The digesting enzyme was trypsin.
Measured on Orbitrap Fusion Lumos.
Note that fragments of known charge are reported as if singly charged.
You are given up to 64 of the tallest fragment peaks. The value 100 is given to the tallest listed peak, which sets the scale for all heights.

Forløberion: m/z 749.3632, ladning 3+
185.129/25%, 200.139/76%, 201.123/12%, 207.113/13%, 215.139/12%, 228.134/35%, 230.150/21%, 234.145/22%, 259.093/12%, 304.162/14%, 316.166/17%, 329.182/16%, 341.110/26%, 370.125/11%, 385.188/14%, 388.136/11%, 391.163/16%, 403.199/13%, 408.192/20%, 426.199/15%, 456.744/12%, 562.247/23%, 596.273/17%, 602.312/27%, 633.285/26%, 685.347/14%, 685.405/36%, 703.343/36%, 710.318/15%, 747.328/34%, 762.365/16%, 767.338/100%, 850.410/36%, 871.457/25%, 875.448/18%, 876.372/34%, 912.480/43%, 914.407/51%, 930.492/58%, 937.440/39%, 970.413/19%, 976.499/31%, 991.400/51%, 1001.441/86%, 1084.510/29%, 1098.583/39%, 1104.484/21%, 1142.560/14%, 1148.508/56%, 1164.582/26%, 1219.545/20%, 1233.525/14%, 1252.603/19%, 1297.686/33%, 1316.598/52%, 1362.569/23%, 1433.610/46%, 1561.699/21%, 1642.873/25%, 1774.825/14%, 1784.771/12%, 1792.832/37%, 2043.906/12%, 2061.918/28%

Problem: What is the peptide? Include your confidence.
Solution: NITKPSSTTPAFSFGNSTM[+15.9949]NK (prob. 99%)

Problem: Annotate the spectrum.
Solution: 408.192 = y3, 596.273 = y5, 710.318 = y6, 767.338 = y7, 914.407 = y8, 1001.441 = y9, 1148.508 = y10, 1219.545 = y11, 1316.598 = y12, 228.134 = b2, 329.182 = b3, 930.492 = b9, 1098.583 = b11, 391.163 = y3-NH3, 703.343 = y7-CH4SO, 850.410 = y8-CH4SO, 937.440 = y9-CH4SO, 1084.510 = y10-CH4SO, 1252.603 = y12-CH4SO, 912.480 = b9-H2O, 456.744 = b9-H2O++, 200.139 = a2, 316.166 = int PAF, 403.199 = int PAFS

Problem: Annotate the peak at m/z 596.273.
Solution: The ion y5 gives the peak at m/z 596.273; it corresponds to the last 5 residues (STMNK), charge 1+.

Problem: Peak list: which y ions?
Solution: y3, y5, y6, y7, y8, y9, y10, y11 and y12.